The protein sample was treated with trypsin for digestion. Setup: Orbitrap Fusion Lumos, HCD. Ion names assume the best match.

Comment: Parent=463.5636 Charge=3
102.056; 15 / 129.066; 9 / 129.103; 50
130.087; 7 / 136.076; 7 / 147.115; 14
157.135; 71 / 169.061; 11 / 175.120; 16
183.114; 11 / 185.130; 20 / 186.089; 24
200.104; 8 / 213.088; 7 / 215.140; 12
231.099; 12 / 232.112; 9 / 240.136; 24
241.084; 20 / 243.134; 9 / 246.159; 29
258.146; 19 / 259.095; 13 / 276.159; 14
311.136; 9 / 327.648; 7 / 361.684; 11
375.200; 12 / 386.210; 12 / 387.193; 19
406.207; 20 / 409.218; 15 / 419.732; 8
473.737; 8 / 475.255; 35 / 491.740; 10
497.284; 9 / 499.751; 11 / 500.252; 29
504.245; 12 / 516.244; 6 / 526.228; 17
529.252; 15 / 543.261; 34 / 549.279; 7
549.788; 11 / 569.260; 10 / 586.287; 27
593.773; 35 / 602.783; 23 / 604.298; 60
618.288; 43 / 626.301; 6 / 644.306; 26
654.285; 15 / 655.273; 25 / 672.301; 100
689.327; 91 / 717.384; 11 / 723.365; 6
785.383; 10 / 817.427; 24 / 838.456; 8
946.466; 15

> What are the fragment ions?
175.120 y1, 246.159 y2, 375.200 y3, 504.245 y4, 618.288 y5, 689.327 y6, 817.427 y7, 409.218 y7++, 946.466 y8, 473.737 y8++, 602.783 y10++, 185.130 b2, 672.301 y6-NH3, 529.252 y9-H2O++, 593.773 y10-H2O++, 157.135 a2, 186.089 AN internal, 215.140 LE-CO internal, 231.099 EE-CO internal, 240.136 EK-H2O internal, 241.084 EE-H2O internal, 243.134 LE internal, 258.146 EK internal, 259.095 EE internal, 387.193 EEK internal, 102.056 immonium E

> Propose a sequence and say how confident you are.
ALEEEKANEEAR
Match probability: 99%
Probable second peptide in the scan: QREEEIEAQEK, 3+, precursor 463.56. Ions: 147.115 y1, 276.159 y2, 475.255 y4, 543.261 b4, 604.298 y5, 717.384 y6, 785.383 b6